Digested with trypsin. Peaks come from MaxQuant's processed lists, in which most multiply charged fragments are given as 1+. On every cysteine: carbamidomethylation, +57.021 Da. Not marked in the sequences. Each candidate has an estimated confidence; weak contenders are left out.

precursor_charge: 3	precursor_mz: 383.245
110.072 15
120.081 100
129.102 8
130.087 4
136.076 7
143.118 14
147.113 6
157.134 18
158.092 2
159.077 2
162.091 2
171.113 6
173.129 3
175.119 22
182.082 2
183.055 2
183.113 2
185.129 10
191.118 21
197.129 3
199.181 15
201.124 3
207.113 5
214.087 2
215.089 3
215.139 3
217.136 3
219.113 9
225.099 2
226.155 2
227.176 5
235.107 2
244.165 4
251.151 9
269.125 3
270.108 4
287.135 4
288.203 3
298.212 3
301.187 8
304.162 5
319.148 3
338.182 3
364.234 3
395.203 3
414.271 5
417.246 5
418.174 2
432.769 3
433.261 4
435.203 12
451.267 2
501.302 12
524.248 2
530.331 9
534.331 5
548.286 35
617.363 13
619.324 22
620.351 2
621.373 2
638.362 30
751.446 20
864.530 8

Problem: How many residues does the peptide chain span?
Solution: 11 residues long.

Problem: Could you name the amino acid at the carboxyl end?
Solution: Lysine, i.e. K.

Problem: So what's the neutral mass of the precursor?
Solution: 1146.713 Da; that is (m/z − 1.00728) times 3.

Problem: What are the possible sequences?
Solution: VAILLHSIGPK, 99%

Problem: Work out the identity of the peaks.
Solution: y6 at 638.362, y7 at 751.446, imm. H at 110.072, a2 at 143.118, y5 at 501.302, y8 at 864.530, y3 at 301.187, y1-H2O at 129.102, b2 at 171.113, y1 at 147.113, y4 at 414.271, y1-NH3 at 130.087, y2 at 244.165, y8(2+) at 432.769, internal-LLH at 364.234, internal-AIL at 298.212, internal-LHS at 338.182, internal-HSIG at 395.203, internal-LLHS at 451.267, y6-H2O at 620.351, y2-H2O at 226.155

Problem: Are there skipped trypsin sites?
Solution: Zero.

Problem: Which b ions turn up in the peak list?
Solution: b2.

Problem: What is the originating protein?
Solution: RNA-directed DNA polymerase (LOC118271453, A0A9R0DVW2, Spodoptera frugiperda), residues 58 to 68 (shared; other genes: 16).

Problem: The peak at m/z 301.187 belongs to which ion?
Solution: mz=301.187; ion=y3; description=the last 3 residues (GPK), charge 1+